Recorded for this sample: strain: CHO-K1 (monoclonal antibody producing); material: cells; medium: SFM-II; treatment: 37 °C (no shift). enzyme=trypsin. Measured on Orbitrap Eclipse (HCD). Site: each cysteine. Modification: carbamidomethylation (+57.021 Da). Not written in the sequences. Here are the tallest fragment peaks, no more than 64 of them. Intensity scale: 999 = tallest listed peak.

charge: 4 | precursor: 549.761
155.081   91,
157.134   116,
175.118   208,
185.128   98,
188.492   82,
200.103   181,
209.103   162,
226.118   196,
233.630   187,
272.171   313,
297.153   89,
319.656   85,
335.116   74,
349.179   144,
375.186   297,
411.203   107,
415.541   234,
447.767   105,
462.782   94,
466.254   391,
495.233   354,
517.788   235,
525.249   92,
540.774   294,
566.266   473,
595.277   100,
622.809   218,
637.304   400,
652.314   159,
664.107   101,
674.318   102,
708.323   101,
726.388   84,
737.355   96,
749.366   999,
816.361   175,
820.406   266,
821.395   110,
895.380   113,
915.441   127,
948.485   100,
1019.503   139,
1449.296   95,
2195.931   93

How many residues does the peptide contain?
Residue count: 25.

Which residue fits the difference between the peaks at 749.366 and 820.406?
Between the peaks lies a gap of 71.040, matching alanine (A), for which the residue mass is 71.037.

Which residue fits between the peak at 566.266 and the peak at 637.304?
The match is alanine (A): gap 71.038, residue mass 71.037.

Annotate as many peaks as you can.
ion	m/z
y1+	175.118
y4+	466.254
y4++	233.630
y6+	652.314
y7+	749.366
y7++	375.186
y8+	820.406
y10+	1019.503
y12++	622.809
y12+++	415.541
y21++	915.441
b2+	209.103
b6+	495.233
b7+	566.266
b8+	637.304
b14++	525.249
GP internal	155.081
QA internal	200.103
PQ internal	226.118
PQA internal	297.153

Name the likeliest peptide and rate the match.
AHSAGAAASGGGGPQAQAPGEPHGR
Match probability: 99%